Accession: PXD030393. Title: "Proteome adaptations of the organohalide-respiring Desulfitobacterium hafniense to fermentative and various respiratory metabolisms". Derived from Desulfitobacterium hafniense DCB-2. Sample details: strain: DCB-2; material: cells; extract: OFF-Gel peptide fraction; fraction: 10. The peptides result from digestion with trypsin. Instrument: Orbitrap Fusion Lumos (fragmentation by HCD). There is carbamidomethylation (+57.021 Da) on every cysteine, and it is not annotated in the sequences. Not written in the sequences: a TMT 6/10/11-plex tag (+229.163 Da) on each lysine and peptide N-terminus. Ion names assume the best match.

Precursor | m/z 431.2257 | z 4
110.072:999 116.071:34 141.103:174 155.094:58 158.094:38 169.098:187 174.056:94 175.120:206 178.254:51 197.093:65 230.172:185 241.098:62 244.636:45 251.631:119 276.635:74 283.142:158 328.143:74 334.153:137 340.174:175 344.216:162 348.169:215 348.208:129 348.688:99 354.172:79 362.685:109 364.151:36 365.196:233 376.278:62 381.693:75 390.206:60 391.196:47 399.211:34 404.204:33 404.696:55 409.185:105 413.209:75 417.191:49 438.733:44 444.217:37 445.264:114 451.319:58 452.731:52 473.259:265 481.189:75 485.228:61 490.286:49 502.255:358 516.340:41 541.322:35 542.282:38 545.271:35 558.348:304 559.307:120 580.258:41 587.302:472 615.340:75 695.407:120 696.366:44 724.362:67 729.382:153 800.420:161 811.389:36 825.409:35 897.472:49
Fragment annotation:
110.072 → imm H
141.103 → internal-PA-CO
158.094 → y_1-NH3
169.098 → internal-PA
175.120 → y_1
230.172 → whole tag
251.631 → y_3++
283.142 → internal-PAN
328.143 → internal-HW[Trp->Kynurenin]
344.216 → b_1
348.169 → y_2-NH3
354.172 → b_4-NH3++
362.685 → b_4++
365.196 → y_2
404.204 → b_5-H2O++
404.696 → b_5-NH3++
413.209 → b_5++
445.264 → a_2
452.731 → b_6-H2O++
473.259 → b_2
485.228 → y_3-NH3
502.255 → y_3
545.271 → b_8-H2O++
559.307 → a_3
587.302 → b_3
615.340 → y_4
696.366 → a_4
724.362 → b_4
729.382 → y_5
800.420 → y_6
825.409 → b_5
897.472 → y_7
Sequence: NENHTPANIHW[Trp->Kynurenin]R
ID confidence: 0.90
PTMs: oxidation to kynurenine on W11
Chemical formula: C71[13C]4H113N24[15N]O22
Theoretical neutral mass: 1720.8597 Da
Precursor error: +8.1 ppm
Intensity explained: 69%
Cleavages seen: 11 of 11
Source protein: 4Fe-4S ferredoxin iron-sulfur binding domain protein (Dhaf_2349, B8FTE6)
Taxon: Desulfitobacterium hafniense